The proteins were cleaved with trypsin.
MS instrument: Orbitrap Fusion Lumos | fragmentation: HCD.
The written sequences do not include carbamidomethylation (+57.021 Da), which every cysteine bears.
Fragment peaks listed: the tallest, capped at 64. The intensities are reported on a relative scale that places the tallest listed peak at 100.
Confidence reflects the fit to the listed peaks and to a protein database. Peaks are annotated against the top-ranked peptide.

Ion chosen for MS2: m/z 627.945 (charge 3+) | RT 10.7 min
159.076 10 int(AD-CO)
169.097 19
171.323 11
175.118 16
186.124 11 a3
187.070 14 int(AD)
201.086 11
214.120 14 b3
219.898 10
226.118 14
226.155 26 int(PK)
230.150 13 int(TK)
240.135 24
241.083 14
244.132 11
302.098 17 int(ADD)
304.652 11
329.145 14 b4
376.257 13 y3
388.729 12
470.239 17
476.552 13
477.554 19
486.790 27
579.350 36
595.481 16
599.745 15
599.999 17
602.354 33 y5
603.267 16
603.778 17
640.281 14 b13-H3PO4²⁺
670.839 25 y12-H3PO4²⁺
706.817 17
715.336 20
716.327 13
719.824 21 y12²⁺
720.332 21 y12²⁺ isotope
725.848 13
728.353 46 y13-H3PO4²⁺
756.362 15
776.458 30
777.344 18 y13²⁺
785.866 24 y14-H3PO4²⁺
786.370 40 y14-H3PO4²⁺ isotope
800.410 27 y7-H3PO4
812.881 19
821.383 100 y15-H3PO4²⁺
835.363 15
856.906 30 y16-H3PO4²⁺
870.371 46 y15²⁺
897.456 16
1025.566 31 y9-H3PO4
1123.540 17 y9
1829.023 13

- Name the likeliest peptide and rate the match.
  AAADDGEEPKS(ph)EPETKK, near certain

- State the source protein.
  DNA repair nuclease/redox regulator APEX1 (Apex1, P28352), residues 8 to 24.